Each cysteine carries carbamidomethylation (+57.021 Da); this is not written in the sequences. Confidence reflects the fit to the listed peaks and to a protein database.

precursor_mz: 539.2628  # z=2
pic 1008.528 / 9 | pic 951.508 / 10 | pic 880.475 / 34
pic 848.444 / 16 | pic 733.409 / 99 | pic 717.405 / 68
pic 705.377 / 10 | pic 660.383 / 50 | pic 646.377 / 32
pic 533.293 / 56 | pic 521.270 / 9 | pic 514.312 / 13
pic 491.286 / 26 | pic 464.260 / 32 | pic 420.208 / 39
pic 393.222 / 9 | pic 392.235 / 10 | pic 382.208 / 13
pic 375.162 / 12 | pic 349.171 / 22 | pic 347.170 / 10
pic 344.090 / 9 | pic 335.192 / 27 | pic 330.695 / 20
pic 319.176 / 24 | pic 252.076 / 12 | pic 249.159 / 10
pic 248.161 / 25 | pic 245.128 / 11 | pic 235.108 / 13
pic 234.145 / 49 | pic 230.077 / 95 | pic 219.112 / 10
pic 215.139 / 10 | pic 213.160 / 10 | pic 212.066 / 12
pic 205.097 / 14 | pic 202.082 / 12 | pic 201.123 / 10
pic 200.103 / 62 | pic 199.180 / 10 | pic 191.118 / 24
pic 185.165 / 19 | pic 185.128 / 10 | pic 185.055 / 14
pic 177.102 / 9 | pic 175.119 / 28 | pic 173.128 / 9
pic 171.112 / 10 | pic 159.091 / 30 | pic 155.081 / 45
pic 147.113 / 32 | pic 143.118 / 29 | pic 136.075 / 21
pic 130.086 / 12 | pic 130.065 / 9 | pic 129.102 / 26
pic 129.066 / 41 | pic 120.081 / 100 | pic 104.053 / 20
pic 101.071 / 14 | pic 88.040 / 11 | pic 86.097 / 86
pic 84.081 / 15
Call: DNMGPVAAFR
Confidence in the match: very high, 99%
Modifications: none; Monoisotopic mass: 1076.5073 Da; Intensity explained: 29%; Bonds covered: 6 of 9; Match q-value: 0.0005; Species: Psylliodes chrysocephalus; Measured neutral mass: 1076.511 Da; Stretches of unproven order: D1-N2, P5-V6, A8-F9
Assigned peaks: 120.081 F immonium | 230.077 b2 | 717.405 y7 | 660.383 y6 | 464.260 y4 | 175.119 y1 | 330.695 y6++ | 104.053 M immonium | 848.444 y8 | 202.082 a2 | 212.066 b2-H2O | 88.040 a1 | 344.090 b3-NH3 | 393.222 y3

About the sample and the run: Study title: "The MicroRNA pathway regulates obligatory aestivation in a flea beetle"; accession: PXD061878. Material from Psylliodes chrysocephalus was analysed. Recorded for this sample: material: whole body, adult females (pool of 4). Proteins were cut into peptides with trypsin. Data were collected with HCD fragmentation on Q Exactive.